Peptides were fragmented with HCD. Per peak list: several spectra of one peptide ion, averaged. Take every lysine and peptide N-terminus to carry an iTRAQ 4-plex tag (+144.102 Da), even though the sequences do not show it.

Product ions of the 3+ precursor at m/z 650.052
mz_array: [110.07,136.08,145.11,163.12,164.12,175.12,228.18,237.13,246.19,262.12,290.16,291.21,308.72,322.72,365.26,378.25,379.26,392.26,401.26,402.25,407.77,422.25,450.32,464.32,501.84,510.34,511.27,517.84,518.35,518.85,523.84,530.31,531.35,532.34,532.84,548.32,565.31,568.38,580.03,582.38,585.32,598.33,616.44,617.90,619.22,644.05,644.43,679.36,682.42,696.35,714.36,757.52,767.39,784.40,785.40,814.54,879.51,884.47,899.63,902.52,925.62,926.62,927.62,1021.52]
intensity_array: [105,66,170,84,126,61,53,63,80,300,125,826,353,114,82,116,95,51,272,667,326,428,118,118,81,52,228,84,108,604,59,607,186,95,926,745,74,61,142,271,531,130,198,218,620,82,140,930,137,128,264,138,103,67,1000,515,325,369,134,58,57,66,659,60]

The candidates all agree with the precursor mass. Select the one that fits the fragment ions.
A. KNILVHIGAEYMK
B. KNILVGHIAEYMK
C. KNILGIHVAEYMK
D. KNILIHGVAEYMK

Option C.

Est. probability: 0.99
Assigned peaks: immonium H at 110.07 | immonium Y at 136.08 | cleaved tag at 145.11 | HV internal at 237.13 | y1+ at 291.21 | b3++ at 322.72 | b4++ at 379.26 | b5++ at 407.77 | y2+ at 422.25 | b6++ at 464.32 | y7++ at 511.27 | b7-H2O++ at 523.84 | b2+ at 531.35 | b2+ iso1 at 532.34 | b7++ at 532.84 | b8++ at 582.38 | y3+ at 585.32 | a3+ at 616.44 | b9++ at 617.90 | precursor-H2O+++ at 644.05 | b3+ at 644.43 | b10++ at 682.42 | y4-H2O+ at 696.35 | y4+ at 714.36 | b4+ at 757.52 | y5-H2O+ at 767.39 | y5+ at 785.40 | b5+ at 814.54 | y6+ at 884.47 | a6+ at 899.63 | b6+ at 927.62 | y7+ at 1021.52